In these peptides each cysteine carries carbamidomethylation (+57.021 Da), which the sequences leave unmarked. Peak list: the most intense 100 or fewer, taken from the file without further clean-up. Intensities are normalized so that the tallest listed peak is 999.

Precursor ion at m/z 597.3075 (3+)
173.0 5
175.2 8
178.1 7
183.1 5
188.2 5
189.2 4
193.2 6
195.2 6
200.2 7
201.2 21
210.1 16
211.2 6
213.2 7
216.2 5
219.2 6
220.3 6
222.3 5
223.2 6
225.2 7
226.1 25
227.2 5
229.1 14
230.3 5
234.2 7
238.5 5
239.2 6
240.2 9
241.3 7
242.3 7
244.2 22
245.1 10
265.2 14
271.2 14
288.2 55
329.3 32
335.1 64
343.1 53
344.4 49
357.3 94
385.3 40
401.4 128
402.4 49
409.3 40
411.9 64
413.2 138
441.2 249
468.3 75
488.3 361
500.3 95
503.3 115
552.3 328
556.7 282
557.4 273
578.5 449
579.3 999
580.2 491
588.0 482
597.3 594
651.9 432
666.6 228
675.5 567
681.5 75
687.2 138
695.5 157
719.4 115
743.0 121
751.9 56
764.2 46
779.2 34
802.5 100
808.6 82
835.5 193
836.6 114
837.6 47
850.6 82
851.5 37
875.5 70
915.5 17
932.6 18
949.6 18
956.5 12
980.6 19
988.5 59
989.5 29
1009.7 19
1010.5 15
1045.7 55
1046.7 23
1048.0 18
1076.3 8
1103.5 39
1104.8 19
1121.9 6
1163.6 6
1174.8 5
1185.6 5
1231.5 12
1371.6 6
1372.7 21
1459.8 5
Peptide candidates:
- (pyro)-QTDLYDRIDQASLLR | firm
Chemical formula: C77H124N22O27
Explained intensity: 39%
Backbone bonds with an ion: 9 of 14
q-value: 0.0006
Order not fixed by the main ion series: Q1-L4, Y5-D6, Q10-A11
Matched peaks: y(3)++ (201.2), y(2) (288.2), y(3) (401.4), y(3) isotope (402.4), a(4) (413.2), b(4) (441.2), y(4) (488.3), b(9)++ (552.3), b(11)++ (651.9), y(11)-H2O++ (666.6), y(11)++ (675.5), y(6) or b(12)-NH3++ (687.2), b(12)++ (695.5), b(6) (719.4), b(13)-H2O++ (743.0), b(13)++ (751.9), y(7) (802.5), b(14)++ (808.6), b(7) (875.5), b(8) (988.5), b(8) isotope (989.5), b(9) (1103.5), b(12)-NH3 (1372.7)

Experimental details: Sample origin: Arabidopsis thaliana. Proteolysis: trypsin. Spectra from LTQ Orbitrap Velos. Expect fragment mass errors of up to 0.5 m/z.